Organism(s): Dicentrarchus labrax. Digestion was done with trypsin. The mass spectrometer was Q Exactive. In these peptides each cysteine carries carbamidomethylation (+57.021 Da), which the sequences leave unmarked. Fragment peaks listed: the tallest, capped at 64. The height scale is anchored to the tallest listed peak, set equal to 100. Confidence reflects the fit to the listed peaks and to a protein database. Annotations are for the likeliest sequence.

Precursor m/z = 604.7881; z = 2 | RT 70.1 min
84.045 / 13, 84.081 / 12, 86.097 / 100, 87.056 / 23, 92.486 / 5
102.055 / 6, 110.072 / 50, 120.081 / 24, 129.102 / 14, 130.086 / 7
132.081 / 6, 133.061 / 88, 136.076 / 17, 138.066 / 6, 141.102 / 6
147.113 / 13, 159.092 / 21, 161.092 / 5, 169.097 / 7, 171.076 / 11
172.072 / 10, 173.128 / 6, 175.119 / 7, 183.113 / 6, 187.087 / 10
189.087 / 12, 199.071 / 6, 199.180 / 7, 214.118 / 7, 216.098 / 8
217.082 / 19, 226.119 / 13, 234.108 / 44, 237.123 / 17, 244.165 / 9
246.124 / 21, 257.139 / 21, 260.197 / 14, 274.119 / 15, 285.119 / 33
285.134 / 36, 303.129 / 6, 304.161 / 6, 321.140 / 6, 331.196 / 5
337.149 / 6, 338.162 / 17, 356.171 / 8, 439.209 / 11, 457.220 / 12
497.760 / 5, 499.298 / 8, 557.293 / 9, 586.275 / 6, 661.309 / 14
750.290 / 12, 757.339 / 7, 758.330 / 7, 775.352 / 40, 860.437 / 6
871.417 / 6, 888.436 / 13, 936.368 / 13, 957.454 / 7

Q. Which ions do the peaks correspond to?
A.
86.097 imm L/I
87.056 imm N
110.072 imm H
120.081 imm F
133.061 y1+
161.092 int. ST-CO
171.076 int. ST-H2O
172.072 int. GN
189.087 int. ST
216.098 y2-H2O+
217.082 y2-NH3+
234.108 y2+
257.139 a2+
285.134 b2+
303.129 y3-H2O+
321.140 y3+
338.162 b3-H2O+
356.171 b3+
439.209 b4-H2O+
457.220 b4+
586.275 b5-H2O+
661.309 b6+
757.339 b7-H2O+
758.330 b7-NH3+
775.352 b7+
860.437 a8+
871.417 b8-NH3+
888.436 b8+
957.454 b9-H2O+

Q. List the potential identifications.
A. HFATFGNLSTN
Confidence in the match: high, 99%